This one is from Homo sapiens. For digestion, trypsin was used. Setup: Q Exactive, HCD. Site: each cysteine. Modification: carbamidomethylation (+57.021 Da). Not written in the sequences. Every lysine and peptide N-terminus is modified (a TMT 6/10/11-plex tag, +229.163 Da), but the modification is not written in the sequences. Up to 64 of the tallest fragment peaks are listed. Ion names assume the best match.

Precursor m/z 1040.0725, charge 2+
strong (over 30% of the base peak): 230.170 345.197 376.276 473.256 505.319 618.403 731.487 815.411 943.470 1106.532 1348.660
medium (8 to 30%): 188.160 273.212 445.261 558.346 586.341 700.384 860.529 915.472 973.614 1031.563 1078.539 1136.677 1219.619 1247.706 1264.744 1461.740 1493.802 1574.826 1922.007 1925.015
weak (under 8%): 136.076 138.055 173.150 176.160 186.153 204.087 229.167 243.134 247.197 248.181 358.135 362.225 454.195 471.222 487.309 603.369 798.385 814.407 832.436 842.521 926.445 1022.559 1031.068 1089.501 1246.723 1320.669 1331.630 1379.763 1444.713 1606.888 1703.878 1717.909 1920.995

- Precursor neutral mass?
  2078.130 Da. Working: subtract the proton mass 1.00728 from the m/z, then multiply by 2.

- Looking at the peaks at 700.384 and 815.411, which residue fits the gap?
  The gap is 115.027, which matches aspartate (D), residue mass 115.027.

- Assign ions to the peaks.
  136.08: Y immonium | 230.17: whole tag | 243.13: internal-LE | 345.20: b1 | 358.14: internal-NDQ | 376.28: y1 | 445.26: a2 | 471.22: internal-QLND | 473.26: b2 | 487.31: y6++ | 505.32: y2 | 558.35: a3 | 586.34: b3 | 618.40: y3 | 700.38: b4 | 731.49: y4 | 798.39: b5-NH3 | 815.41: b5 | 842.52: y5-H2O | 860.53: y5 | 915.47: a6 | 926.45: b6-NH3 | 943.47: b6 | 973.61: y6 | 1031.07: prec-H2O++ | 1031.56: prec-NH3++ | 1078.54: a7 | 1089.50: b7-NH3 | 1106.53: b7 | 1136.68: y7 | 1219.62: b8 | 1246.72: y8-H2O | 1247.71: y8-NH3 | 1264.74: y8 | 1320.67: a9 | 1331.63: b9-NH3 | 1348.66: b9 | 1379.76: y9 | 1444.71: b10-NH3 | 1461.74: b10 | 1493.80: y10 | 1574.83: b11 | 1606.89: y11 | 1703.88: b12 | 1717.91: y12-NH3

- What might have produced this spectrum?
  - DQLNDQYLELLEK, very strong, 99%

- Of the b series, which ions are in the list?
  b1, b2, b3, b4, b5, b6, b7, b8, b9, b10, b11 and b12.

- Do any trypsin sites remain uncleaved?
  The peptide contains none.

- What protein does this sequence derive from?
  Coiled-coil domain-containing protein 93 (CCDC93, Q567U6), residues 589 to 601.